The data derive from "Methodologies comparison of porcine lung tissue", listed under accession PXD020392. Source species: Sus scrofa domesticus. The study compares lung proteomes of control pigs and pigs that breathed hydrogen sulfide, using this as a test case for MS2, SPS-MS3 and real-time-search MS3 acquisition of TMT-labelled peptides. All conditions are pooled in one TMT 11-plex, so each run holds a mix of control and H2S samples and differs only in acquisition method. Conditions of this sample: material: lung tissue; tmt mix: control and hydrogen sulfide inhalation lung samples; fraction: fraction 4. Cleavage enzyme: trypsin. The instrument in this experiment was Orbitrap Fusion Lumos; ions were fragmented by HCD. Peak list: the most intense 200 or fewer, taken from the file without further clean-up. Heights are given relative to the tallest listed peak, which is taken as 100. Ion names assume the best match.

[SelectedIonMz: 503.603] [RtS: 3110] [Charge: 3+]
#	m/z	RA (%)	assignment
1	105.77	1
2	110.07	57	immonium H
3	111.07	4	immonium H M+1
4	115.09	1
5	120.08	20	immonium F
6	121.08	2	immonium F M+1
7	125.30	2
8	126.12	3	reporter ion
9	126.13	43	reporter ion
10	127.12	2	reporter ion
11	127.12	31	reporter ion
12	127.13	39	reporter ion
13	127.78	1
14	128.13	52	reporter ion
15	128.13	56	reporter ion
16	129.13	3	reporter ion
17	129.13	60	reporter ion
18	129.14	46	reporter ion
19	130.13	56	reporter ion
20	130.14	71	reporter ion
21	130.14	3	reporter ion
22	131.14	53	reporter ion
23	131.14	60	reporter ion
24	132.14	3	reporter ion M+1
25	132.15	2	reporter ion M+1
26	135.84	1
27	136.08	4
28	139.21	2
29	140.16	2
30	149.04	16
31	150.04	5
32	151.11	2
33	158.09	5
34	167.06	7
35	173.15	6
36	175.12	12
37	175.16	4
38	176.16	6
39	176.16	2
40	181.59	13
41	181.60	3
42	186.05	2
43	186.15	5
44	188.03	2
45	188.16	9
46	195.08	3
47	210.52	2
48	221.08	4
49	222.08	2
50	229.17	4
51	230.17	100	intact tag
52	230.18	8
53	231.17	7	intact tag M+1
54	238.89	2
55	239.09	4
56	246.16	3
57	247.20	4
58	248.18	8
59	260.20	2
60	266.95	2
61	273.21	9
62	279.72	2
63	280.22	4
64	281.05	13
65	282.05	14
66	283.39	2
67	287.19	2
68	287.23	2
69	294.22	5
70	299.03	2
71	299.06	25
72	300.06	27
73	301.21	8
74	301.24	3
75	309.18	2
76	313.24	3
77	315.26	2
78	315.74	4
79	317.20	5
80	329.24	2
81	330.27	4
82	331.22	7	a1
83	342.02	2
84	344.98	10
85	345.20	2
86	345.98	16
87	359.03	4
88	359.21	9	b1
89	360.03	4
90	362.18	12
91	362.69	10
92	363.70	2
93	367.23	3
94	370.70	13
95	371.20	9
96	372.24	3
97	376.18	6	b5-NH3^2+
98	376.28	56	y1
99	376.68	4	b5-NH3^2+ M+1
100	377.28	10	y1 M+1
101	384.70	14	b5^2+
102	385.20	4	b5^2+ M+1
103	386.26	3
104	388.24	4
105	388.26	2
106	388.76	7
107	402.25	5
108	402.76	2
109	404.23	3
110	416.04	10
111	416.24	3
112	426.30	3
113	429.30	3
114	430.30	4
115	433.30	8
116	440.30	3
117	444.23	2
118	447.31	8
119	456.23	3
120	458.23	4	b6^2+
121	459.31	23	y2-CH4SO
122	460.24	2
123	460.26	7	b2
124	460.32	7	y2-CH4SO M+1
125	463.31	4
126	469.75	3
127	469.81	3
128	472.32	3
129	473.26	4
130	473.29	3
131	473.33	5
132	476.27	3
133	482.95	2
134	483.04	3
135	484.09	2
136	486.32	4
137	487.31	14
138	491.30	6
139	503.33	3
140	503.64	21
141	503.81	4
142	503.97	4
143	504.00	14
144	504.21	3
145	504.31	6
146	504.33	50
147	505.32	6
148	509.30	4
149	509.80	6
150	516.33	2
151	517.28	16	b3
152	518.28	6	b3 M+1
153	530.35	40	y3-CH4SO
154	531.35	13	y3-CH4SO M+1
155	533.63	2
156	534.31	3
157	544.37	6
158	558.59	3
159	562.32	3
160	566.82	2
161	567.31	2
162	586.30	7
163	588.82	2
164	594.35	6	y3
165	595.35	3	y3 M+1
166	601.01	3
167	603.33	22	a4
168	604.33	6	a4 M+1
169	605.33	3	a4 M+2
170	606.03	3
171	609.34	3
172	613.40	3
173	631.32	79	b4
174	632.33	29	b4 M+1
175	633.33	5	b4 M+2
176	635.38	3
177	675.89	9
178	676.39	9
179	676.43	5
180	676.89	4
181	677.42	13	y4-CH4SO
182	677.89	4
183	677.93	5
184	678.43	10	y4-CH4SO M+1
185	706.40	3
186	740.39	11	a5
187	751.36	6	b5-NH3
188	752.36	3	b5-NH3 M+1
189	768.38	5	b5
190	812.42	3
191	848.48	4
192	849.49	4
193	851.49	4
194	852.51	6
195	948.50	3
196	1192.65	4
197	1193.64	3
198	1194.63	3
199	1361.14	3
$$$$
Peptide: [+229.1629]-ETGNHFAM[+15.9949]K[+229.1629]
Chance of being right: 0.98
Other possibilities: none
PTMs: a TMT 6/10/11-plex tag on the N-terminus, oxidation on M8 and a TMT 6/10/11-plex tag on K9; Molecular formula: C60[13C]8H107N15[15N]2O19S; Matched intensity: 61%; Protein: cAMP-dependent protein kinase catalytic subunit alpha (PRKACA, P36887); Taxon: Sus scrofa; Neutral mass: 1507.787 Da; Order not fixed by the main ion series: A7-M8